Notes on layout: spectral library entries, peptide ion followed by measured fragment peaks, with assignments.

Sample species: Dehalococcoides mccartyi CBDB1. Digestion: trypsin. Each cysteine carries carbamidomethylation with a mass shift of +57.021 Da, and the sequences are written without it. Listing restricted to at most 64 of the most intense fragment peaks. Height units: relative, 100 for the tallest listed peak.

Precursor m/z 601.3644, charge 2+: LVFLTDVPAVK
"138.055","12"
"160.043","5"
"175.119","5"
"183.876","5"
"185.165","81" a2
"197.749","5"
"210.025","15"
"213.160","54" b2
"219.079","8"
"233.165","25" internal FL-CO
"261.159","16" internal FL
"289.104","6"
"297.864","7"
"299.900","5"
"315.207","8"
"331.501","5"
"337.615","5"
"339.021","5"
"350.170","7"
"350.860","6"
"360.229","21" b3
"368.181","11"
"373.789","6"
"400.267","7"
"408.107","5"
"414.272","41" y4
"415.533","5"
"441.464","5"
"447.298","5"
"451.762","8"
"463.224","5"
"468.252","6"
"486.279","13" y9-H2O(2+)
"494.774","9"
"495.281","9" y9(2+)
"496.279","12"
"498.071","6"
"499.023","5"
"513.342","29" y5
"514.353","8"
"583.311","5"
"588.181","5"
"591.125","5"
"617.698","5"
"627.231","5"
"628.370","18" y6
"697.397","8"
"715.413","26"
"716.414","29"
"729.415","100" y7
"729.792","5"
"798.449","19"
"815.483","8"
"842.500","45" y8
"894.406","6"
"901.513","5"
"911.526","9"
"950.179","5"
"988.538","24"
"989.565","97" y9
"1024.624","6"
"1025.600","5"
"1025.932","5"
"1033.494","5"
Chance of being right: 99%

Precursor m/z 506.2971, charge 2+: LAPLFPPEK
"130.086","3" y1-NH3
"133.086","7"
"141.066","4"
"145.086","4"
"147.113","4" y1
"157.134","17" a2
"173.458","3"
"175.119","4"
"177.112","8"
"183.150","24" internal PL-CO
"185.129","10" b2
"185.165","3"
"189.112","3"
"201.113","3"
"201.124","3"
"207.123","2"
"210.026","14"
"211.144","17" internal PL
"212.021","3"
"215.128","4"
"215.139","3"
"239.149","4"
"251.150","3"
"261.160","3" internal LF
"283.175","8"
"294.109","3"
"301.059","3"
"358.213","5" internal PLF
"372.694","5"
"373.208","4" y3
"400.266","3"
"414.237","100" y7(2+)
"419.996","4"
"440.431","2"
"449.755","4" y8(2+)
"457.333","3"
"470.261","42" y4
"471.241","3"
"485.309","4"
"488.268","8"
"488.565","3"
"489.291","50"
"495.278","4"
"496.274","2"
"497.211","3"
"500.602","3"
"500.937","3"
"513.353","3"
"549.272","3"
"575.604","8"
"575.937","5"
"599.321","3" y5-H2O
"617.331","49" y5
"654.304","3"
"656.266","4"
"681.363","5" internal PLFPPE
"682.812","8"
"697.461","3"
"715.416","3"
"730.413","16" y6
"744.384","6"
"769.351","3"
"827.466","31" y7
"922.123","2"
Chance of being right: 99%

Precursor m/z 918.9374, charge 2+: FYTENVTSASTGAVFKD
"120.081","8" immonium F
"125.845","4"
"126.390","4"
"129.102","14"
"133.326","10"
"136.076","13" immonium Y
"147.906","26"
"147.913","11"
"152.866","4"
"161.924","4"
"173.439","10"
"173.474","7"
"173.484","8"
"198.795","6"
"231.098","8" internal TE
"252.870","7"
"262.139","16" y2
"269.097","7"
"276.169","10" internal FK
"283.144","34" a2
"294.290","8"
"294.771","8"
"311.138","17" b2
"311.159","7"
"311.543","8"
"342.079","8"
"367.535","8"
"375.264","8"
"402.491","8"
"409.209","31" y3
"412.188","14" b3
"447.500","8"
"481.472","8"
"502.827","8"
"508.276","10" y4
"525.009","8"
"541.227","8" b4
"562.919","8"
"569.175","7"
"627.386","8"
"636.334","14" y6
"655.272","9" b5
"709.322","12"
"737.319","11" b6-NH3
"754.341","8" b6
"755.354","9" y15-NH3(2+)
"763.869","8" y15(2+)
"824.420","25" y8
"895.452","30" y9
"909.928","9" precursor-H2O(2+)
"982.483","38" y10
"984.119","7"
"996.430","10" b9-NH3
"1007.159","8"
"1065.516","8" y11-H2O
"1083.533","100" y11
"1177.284","8"
"1182.606","23" y12
"1195.691","8"
"1296.646","23" y13
"1381.513","10"
"1425.690","10" y14
"1512.710","8"
"1526.737","18" y15
Chance of being right: 99%

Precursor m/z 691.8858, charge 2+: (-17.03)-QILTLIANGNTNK
"147.881","6"
"147.886","7"
"147.892","11"
"147.899","14"
"147.912","21"
"147.918","15"
"147.925","10"
"151.184","6"
"187.144","13" internal LT-CO
"197.128","7" a2
"200.992","6"
"210.026","37"
"215.140","8" internal LT
"231.936","8"
"262.235","7"
"285.911","6"
"289.292","6"
"311.639","7"
"344.199","6"
"345.233","6"
"346.988","8"
"404.600","8"
"421.245","67" b4-H2O
"439.255","48" b4
"446.727","7"
"463.997","13"
"496.285","7"
"512.777","6"
"517.779","6"
"529.400","7"
"533.269","11" y5
"534.329","60" b5-H2O
"547.220","7"
"551.373","7"
"552.341","23" b5
"604.863","6"
"647.313","24" y6
"648.386","9"
"656.882","7"
"659.877","8"
"674.382","8"
"682.394","46"
"682.895","49"
"701.323","10" y7-NH3
"703.009","6"
"718.349","100" y7
"757.418","11"
"774.932","8"
"787.404","8"
"814.409","9" y8-NH3
"826.406","7"
"831.432","82" y8
"944.518","39" y9
"950.865","8"
"990.543","7"
"1001.335","7"
"1016.376","6"
"1030.550","23"
"1031.567","10"
"1045.567","14" y10
"1088.430","7"
"1202.598","8"
"1205.090","8"
"1245.439","7"
Chance of being right: 99%